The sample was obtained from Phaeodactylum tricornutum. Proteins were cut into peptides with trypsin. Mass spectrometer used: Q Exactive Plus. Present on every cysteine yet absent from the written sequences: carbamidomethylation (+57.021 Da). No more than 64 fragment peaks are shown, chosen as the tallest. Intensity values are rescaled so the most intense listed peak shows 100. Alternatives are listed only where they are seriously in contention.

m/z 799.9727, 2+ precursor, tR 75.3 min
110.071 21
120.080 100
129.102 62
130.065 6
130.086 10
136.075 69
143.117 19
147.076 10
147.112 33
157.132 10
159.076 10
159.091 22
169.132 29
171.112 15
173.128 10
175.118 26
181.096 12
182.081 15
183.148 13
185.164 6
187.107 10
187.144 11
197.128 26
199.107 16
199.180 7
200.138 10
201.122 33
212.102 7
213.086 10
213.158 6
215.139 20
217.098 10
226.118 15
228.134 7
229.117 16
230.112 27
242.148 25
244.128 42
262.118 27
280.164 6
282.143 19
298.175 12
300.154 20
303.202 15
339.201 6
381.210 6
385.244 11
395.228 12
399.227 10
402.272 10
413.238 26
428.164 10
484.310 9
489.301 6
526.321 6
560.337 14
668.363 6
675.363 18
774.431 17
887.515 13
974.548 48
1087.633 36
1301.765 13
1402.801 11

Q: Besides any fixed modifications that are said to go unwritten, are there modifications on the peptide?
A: No modification to report.

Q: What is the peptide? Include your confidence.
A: VPTTLLSIVDASVGVK (confidence 99%)

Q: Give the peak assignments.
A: 147.112: y1, 303.202: y3, 402.272: y4, 489.301: y5, 560.337: y6, 675.363: y7, 774.431: y8, 887.515: y9, 974.548: y10, 1087.633: y11, 1301.765: y13, 1402.801: y14, 197.128: b2, 298.175: b3, 399.227: b4, 129.102: y1-H2O, 130.086: y1-NH3, 385.244: y4-NH3, 280.164: b3-H2O, 381.210: b4-H2O, 169.132: a2, 226.118: internal-SVG-H2O, 244.128: internal-SVG, 282.143: internal-PTT-H2O, 300.154: internal-PTT, 413.238: internal-PTTL, 526.321: internal-PTTLL